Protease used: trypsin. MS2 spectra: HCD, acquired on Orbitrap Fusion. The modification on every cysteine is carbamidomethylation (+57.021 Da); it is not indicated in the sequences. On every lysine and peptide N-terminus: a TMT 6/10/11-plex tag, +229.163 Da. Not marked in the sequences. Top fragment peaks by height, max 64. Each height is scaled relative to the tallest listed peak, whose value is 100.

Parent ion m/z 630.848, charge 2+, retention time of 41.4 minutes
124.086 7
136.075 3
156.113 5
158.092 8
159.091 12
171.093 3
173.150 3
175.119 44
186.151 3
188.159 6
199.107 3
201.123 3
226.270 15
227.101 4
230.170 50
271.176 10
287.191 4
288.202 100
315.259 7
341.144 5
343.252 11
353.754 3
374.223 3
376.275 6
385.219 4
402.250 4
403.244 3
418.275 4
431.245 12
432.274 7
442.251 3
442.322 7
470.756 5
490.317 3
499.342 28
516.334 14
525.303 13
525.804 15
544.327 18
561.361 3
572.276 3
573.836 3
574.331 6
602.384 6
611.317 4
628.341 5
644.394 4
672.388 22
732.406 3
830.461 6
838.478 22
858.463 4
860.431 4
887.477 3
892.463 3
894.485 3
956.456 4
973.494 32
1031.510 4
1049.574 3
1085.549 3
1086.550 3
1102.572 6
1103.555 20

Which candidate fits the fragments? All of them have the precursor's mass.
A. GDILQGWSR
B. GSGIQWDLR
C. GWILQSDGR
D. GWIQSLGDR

B, i.e. GSGIQWDLR. The b and y ion matches total 2 for A, 11 for B, 2 for C and 2 for D.

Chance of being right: 0.99
Assignments:
m/z 175.119: y1
m/z 288.202: y2
m/z 830.461: y6
m/z 887.477: y7
m/z 287.191: b1
m/z 374.223: b2
m/z 431.245: b3
m/z 544.327: b4
m/z 672.388: b5
m/z 858.463: b6
m/z 973.494: b7
m/z 158.092: y1-NH3
m/z 271.176: y2-NH3
m/z 385.219: y3-H2O
m/z 572.276: y4-NH3
m/z 956.456: b7-NH3
m/z 403.244: a3
m/z 516.334: a4
m/z 644.394: a5
m/z 159.091: imm(W)
m/z 230.170: tag ion